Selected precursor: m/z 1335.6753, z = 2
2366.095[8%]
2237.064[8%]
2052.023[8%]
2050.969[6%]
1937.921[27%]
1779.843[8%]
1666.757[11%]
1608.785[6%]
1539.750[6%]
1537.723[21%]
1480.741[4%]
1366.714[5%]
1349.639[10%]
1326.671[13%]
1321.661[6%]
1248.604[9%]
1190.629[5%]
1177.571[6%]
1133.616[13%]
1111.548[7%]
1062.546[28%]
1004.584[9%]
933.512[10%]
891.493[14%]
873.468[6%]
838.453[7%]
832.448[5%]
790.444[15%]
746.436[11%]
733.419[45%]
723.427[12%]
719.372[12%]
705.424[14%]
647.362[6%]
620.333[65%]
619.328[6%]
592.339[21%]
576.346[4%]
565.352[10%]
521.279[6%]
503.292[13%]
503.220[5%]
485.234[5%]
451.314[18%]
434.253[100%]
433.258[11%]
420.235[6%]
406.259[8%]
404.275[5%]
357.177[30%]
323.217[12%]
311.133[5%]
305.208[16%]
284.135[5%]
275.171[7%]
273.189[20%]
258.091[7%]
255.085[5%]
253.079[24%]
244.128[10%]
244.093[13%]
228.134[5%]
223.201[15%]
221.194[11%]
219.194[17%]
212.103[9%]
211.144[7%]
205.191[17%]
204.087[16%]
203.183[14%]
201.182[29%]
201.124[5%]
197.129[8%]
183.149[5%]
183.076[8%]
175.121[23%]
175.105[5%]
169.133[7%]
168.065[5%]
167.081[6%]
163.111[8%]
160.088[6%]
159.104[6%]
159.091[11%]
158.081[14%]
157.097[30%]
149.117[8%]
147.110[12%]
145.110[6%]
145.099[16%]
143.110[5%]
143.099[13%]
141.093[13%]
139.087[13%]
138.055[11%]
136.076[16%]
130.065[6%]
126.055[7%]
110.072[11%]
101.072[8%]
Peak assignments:
  101.072 imm Q
  159.091 imm W
  175.121 y1
  201.124 internal-LS
  228.134 internal-QV
  406.259 a1
  434.253 b1
  503.292 y4
  592.339 a2
  620.333 b2
  705.424 a3
  719.372 y6
  733.419 b3
  790.444 b4
  832.448 y7
  873.468 b5-H2O
  891.493 b5
  933.512 y8
  1004.584 b6
  1062.546 y9
  1133.616 b7
  1177.571 y10
  1190.629 b8
  1248.604 y11
  1321.661 b9
  1326.671 p-H2O^2
  1349.639 y12
  1537.723 y14
  1608.785 b12
  1666.757 y15
  1779.843 y16
  1937.921 y18
  2050.969 y19
  2237.064 y20
Likeliest peptide: (itraq8)-EWIGTLEGMTADETLSETQVR [0.90]
PTMs: an iTRAQ 8-plex tag on the N-terminus
Formula: C107[13C]7H184N29[15N]O41S
Monoisotopic mass: 2669.3161 Da
Precursor error: +7.5 ppm
Backbone bonds with an ion: 17 of 20
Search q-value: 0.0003
Protein: Vacuolar protein sorting-associated protein 28 homolog (C7M84_002561, A0A423TQJ8)
Position in protein: 180-200
Neutral mass: 2669.336 Da
Order not fixed by the main ion series: S16-E17, T18-V20

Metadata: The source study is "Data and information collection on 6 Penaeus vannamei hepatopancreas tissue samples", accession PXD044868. Organism: Penaeus vannamei. Sample conditions: material: hepatopancreas; treatment: white spot syndrome virus infection; time: 12 h post infection. The peptides come from proteins digested with trypsin. Recorded on Q Exactive HF.